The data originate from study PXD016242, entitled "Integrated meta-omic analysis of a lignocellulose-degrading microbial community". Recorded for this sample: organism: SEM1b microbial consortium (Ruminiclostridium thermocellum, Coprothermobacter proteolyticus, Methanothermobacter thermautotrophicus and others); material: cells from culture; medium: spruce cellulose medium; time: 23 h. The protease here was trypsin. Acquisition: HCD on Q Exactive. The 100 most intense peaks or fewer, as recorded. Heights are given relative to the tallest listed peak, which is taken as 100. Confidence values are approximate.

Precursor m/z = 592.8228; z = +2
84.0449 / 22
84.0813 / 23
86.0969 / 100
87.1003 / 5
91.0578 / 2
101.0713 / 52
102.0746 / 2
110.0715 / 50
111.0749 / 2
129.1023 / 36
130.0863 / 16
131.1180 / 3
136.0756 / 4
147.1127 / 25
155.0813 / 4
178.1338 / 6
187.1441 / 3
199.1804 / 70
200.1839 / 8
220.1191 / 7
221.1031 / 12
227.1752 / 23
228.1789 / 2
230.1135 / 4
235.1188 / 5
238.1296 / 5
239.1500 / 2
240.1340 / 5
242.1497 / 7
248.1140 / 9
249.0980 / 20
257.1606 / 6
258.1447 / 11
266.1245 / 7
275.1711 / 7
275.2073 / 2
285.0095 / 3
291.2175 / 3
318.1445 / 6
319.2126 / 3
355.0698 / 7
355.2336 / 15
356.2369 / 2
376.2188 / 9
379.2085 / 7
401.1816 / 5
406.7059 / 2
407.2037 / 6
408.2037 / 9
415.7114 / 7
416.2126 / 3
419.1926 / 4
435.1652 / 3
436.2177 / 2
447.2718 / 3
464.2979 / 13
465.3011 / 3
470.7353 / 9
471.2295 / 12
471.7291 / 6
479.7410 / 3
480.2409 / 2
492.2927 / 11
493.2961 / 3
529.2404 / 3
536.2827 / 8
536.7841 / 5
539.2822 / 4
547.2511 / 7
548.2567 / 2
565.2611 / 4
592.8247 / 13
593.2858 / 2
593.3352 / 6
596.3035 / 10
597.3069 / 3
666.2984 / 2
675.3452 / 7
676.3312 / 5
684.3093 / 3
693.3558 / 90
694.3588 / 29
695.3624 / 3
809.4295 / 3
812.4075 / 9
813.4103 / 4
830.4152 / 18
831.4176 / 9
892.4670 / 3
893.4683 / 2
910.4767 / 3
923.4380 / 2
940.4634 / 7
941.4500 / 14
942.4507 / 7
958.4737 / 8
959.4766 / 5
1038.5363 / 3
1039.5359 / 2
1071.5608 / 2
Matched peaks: 147.11 y1 +K | 275.17 y2 +Q | 376.22 y3 +T | 539.28 y4 +Y | 596.30 y5 +G | 693.36 y6 +P | 830.42 y7 +H | 415.71 y7²⁺ | 958.47 y8 +Q | 479.74 y8²⁺ | 1071.56 y9 +I | 536.28 y9²⁺ | 227.18 b2 +II | 355.23 b3 +Q | 492.29 b4 +H | 809.43 b7 +PGY | 910.48 b8 +T | 1038.54 b9 +Q | 129.10 y1-H2O | 130.09 y1-NH3 | 257.16 y2-H2O | 258.14 y2-NH3 | 675.35 y6-H2O | 676.33 y6-NH3 | 812.41 y7-H2O | 406.71 y7-H2O²⁺ | 940.46 y8-H2O | 941.45 y8-NH3 | 470.74 y8-H2O²⁺ | 471.23 y8-NH3²⁺ | 892.47 b8-H2O | 199.18 a2 | 464.30 a4 | 592.82 precursor²⁺ | 155.08 int PG | 230.11 int TQ | 235.12 int HP | 238.13 int QH-CO | 242.15 int IQ | 266.12 int QH | 318.14 int PGY | 379.21 int IQH | 419.19 int PGYT | 547.25 int PGYTQ | 84.04 imm Q-NH3 | 84.08 imm K-NH3 | 86.10 imm L/I | 101.07 imm Q | 110.07 imm H | 136.08 imm Y | 87.10 imm L/I isotope | 102.07 imm Q isotope | 111.07 imm H isotope | 200.18 a2 isotope | 228.18 b2 isotope | 356.24 b3 isotope | 416.21 y7²⁺ isotope | 465.30 a4 isotope | 471.73 y8-NH3²⁺ isotope | 480.24 y8²⁺ isotope | 493.30 b4 isotope | 536.78 y9²⁺ isotope | 548.26 int PGYTQ isotope | 597.31 y5 isotope | 694.36 y6 isotope | 695.36 y6 2nd isotope | 813.41 y7-H2O isotope | 831.42 y7 isotope | 893.47 b8-H2O isotope | 942.45 y8-NH3 isotope | 959.48 y8 isotope | 1039.54 b9 isotope
Plausible peptides: {"IIQHPGYTQK": "probable, 90%"}
PTMs: none
Elemental formula: C54H85N15O15
Monoisotopic mass: 1183.6350 Da
Precursor mass error: -3.3 ppm
Bonds covered: 9 of 9
Protein: Lipoprotein (Cthe_1098, A3DEF1)
Organism: Acetivibrio thermocellus
Observed mass: 1183.631 Da
Order taken from the database: none